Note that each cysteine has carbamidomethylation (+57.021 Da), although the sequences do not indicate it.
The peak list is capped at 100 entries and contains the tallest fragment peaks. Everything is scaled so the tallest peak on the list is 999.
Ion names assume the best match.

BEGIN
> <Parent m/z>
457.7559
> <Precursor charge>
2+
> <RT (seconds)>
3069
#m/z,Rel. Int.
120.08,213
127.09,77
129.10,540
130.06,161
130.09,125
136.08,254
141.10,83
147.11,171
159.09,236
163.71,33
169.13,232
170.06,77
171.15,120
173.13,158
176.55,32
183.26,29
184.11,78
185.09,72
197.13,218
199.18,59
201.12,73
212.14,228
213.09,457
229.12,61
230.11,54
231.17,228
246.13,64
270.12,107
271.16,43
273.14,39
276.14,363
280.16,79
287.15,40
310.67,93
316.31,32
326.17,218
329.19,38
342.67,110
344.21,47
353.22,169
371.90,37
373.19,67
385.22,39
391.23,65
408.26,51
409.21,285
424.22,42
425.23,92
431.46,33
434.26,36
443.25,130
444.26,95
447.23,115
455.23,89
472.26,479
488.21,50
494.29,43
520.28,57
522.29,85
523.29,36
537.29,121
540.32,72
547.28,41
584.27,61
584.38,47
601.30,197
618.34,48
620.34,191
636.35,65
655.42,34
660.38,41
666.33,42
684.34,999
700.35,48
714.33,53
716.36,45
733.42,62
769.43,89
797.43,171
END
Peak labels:
684.34 b6
472.26 b4
276.14 b2
409.21 int PVPD
231.17 y2
212.14 b2-CH4SO
326.17 int PDL
620.34 b6-CH4SO
797.43 b7
443.25 y4
342.67 b6++
444.26 a4
425.23 y4-H2O
455.23 b4-NH3
769.43 a7
522.29 int PVPDL
373.19 b3
733.42 b7-CH4SO
408.26 b4-CH4SO
666.33 b6-H2O
Proposed sequence: M[+15.9949]KPVPDLV [95%]
Modified residues: oxidation on M1
Theoretical neutral mass: 913.4943 Da
Precursor mass error: +3.2 ppm
Bond coverage: 5 of 7
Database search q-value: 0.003
Protein: Fibrinogen alpha chain (FGA, P02671)
Residues: 226-233
Species: Homo sapiens
Observed mass: 913.497 Da
Stretches of unproven order: M1-K2, P5-D6

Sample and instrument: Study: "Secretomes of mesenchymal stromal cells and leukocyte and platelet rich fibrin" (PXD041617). Taxonomy: Homo sapiens. The study compares the secreted proteome of human bone marrow mesenchymal stromal cells with that of leukocyte- and platelet-rich fibrin, an established growth-factor therapy, in the context of wound healing and regeneration. Conditioned media from three donors per group were analysed by label-free quantitative proteomics, with an additional pooled sample per group. Conditions of this sample: material: L-PRF conditioned medium; extract: conditioned medium, 3 kDa ultrafiltration. Enzyme: trypsin. Instrument: LTQ Orbitrap Elite; fragmentation: HCD.